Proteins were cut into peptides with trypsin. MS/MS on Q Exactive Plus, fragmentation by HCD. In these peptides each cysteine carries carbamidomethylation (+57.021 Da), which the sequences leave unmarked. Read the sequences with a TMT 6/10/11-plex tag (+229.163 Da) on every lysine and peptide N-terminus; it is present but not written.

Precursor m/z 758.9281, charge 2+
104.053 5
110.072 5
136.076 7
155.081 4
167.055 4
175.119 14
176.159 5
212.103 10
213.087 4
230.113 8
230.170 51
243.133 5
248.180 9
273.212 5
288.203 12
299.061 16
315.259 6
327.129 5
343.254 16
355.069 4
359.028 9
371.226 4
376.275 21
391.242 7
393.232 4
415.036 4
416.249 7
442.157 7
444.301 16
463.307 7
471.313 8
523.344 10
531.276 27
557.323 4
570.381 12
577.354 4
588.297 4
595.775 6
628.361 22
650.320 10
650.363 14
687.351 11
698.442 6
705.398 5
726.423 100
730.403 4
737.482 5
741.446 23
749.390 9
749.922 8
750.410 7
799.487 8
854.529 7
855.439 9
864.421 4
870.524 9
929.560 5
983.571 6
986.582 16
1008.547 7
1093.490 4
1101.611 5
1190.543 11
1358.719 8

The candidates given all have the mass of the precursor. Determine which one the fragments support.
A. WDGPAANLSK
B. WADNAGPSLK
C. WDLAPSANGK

Candidate A. A count of matched b and y ions gives 8 for A, 3 for B and 6 for C.

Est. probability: 99%
Peak identities:
376.275 y_1
463.307 y_2
929.560 y_7
986.582 y_8
1101.611 y_9
416.249 b_1
531.276 b_2
588.297 b_3
749.922 p-H2O 2+
750.410 p-NH3 2+
230.170 tag ion